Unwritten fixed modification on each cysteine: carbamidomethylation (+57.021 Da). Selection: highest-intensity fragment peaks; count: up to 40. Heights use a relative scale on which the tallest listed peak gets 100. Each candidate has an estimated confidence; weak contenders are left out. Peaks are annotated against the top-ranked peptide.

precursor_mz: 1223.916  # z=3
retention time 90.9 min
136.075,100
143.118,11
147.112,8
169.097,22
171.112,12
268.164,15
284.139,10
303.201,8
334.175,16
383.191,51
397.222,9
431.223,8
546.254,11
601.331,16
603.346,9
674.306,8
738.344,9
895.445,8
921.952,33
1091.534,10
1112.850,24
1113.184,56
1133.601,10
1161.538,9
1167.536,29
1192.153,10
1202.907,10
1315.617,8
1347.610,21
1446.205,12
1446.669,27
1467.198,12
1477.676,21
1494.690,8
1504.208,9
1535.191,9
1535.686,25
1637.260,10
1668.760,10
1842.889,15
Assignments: 136.075 immonium Y; 1113.184 y_30+++ iso1; 383.191 int. PAVD; 921.952 y_16++; 1446.669 y_13; 1535.686 y_27++ iso1; 1112.850 y_30+++; 169.097 int. PA; 1477.676 y_26++; 1347.610 y_12; 334.175 b_3; 601.331 b_6; 1842.889 y_16; 268.164 int. PAV; 171.112 b_2; 143.118 a_2; 284.139 int. PW; 1668.760 y_30++; 1535.191 y_27++; 603.346 y_6; 1161.538 y_10; 397.222 int. PWI; 431.223 b_4; 895.445 y_8; 147.112 y_1; 303.201 y_3; 674.306 y_12++
Peptide matches:
1. GIYPAVDPLDSTSTM(ox)LQPWIVGEEHYETAQGVK with a sodium ion in place of a proton (+21.982 Da) (unlocalised) 40%
2. other 60%

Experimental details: This one is from Marchantia polymorpha. Conditions of this sample: run type: fraction series; material: thallus with rhizoids; pooled conditions: Tak-1, Tak-2, Mpfer-1, Mpmri-1; extract: strong cation exchange fractionation; fraction: SCX fraction 7. Digestion of the proteins employed trypsin. Measured on Q Exactive Plus (HCD).